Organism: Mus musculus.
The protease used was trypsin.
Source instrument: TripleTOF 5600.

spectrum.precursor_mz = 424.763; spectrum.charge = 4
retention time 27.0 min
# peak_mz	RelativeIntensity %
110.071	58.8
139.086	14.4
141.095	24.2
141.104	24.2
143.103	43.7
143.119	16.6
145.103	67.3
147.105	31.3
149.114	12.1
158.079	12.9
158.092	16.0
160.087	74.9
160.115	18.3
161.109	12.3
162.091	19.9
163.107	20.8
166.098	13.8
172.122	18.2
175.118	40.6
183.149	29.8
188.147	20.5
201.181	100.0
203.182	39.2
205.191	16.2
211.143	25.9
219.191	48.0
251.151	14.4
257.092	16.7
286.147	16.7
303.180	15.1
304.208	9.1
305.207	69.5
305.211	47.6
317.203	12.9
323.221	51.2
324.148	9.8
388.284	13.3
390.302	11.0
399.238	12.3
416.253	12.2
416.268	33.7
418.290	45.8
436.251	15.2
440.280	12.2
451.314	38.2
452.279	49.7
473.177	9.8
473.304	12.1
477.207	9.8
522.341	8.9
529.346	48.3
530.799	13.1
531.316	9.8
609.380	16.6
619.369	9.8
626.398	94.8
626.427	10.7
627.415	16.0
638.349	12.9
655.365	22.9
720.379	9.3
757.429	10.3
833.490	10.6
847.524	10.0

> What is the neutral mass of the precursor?
M = (m/z − 1.00728) × 4 = 1695.023 Da.

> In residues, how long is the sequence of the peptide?
Its length is 9 residues.

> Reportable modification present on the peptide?
Yes. Mods: an iTRAQ 8-plex tag on the N-terminus and an iTRAQ 8-plex tag on K4.

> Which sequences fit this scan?
[iTRAQ8plex]-FEGK[iTRAQ8plex]PLLQR
Conf.: 99%

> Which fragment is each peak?
158.092 y1-17; 175.118 y1; 286.147 y2-17; 303.180 y2; 305.211 cleaved tag; 399.238 y3-17; 416.268 y3; 452.279 b1; 529.346 y4; 609.380 y5-17; 619.369 EGK[iTRAQ8plex] internal; 626.398 y5; 638.349 b3

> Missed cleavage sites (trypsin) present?
None.

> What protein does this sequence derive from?
BolA-like protein 2 (Bola2, Q8BGS2), residues 44 to 52.

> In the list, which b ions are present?
b1 and b3.

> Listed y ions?
y1, y2, y3, y4 and y5.